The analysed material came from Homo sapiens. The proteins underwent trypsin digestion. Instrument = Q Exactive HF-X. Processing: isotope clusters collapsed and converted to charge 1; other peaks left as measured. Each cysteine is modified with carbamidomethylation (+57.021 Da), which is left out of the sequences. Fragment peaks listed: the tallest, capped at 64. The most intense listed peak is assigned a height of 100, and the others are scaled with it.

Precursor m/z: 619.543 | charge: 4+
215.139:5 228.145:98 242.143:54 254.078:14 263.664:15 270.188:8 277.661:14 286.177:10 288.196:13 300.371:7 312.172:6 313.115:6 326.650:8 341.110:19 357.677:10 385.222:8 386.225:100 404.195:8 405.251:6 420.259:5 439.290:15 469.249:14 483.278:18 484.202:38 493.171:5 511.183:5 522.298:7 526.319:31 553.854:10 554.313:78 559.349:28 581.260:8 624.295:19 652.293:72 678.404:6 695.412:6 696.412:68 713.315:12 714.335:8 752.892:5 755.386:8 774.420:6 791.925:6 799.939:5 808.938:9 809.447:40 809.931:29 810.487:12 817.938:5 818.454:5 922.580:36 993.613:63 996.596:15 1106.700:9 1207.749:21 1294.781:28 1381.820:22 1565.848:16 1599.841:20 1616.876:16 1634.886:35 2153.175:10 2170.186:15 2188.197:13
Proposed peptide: R(+6.02)GPS(+79.97)PACS(+79.97)DSSTLALIHSALHK(+4.03)
ID confidence: 0.55
Alternative assignments: R(+6.02)GPS(+79.97)PACSDS(+79.97)STLALIHSALHK(+4.03) [0.40]
Species: Homo sapiens
Fragment assignments (top candidate):
215.139 5 int. TL
228.145 98 n/a
242.143 54 b5-98^2
254.078 14 n/a
263.664 15 n/a
270.188 8 y2-18
277.661 14 b6-98^2
286.177 10 int. TLA
288.196 13 y2
300.371 7 n/a
312.172 6 n/a
313.115 6 n/a
326.650 8 b6^2
341.110 19 n/a
357.677 10 b7-98^2
385.222 8 n/a
386.225 100 b4-98
404.195 8 n/a
405.251 6 y7^2
420.259 5 n/a
439.290 15 n/a
469.249 14 n/a
483.278 18 b5-98
484.202 38 b4
493.171 5 n/a
511.183 5 n/a
522.298 7 n/a
526.319 31 n/a
553.854 10 y10^2
554.313 78 b6-98
559.349 28 y5
581.260 8 b5
624.295 19 a6
652.293 72 b6
678.404 6 y6-18
695.412 6 n/a
696.412 68 y6
713.315 12 n/a
714.335 8 n/a
752.892 5 n/a
755.386 8 n/a
774.420 6 n/a
791.925 6 n/a
799.939 5 n/a
808.938 9 n/a
809.447 40 n/a
809.931 29 n/a
810.487 12 n/a
817.938 5 n/a
818.454 5 n/a
922.580 36 y8
993.613 63 y9
996.596 15 n/a
1106.700 9 y10
1207.749 21 y11
1294.781 28 y12
1381.820 22 y13
1565.848 16 n/a
1599.841 20 n/a
1616.876 16 n/a
1634.886 35 n/a
2153.175 10 n/a
2170.186 15 n/a
2188.197 13 n/a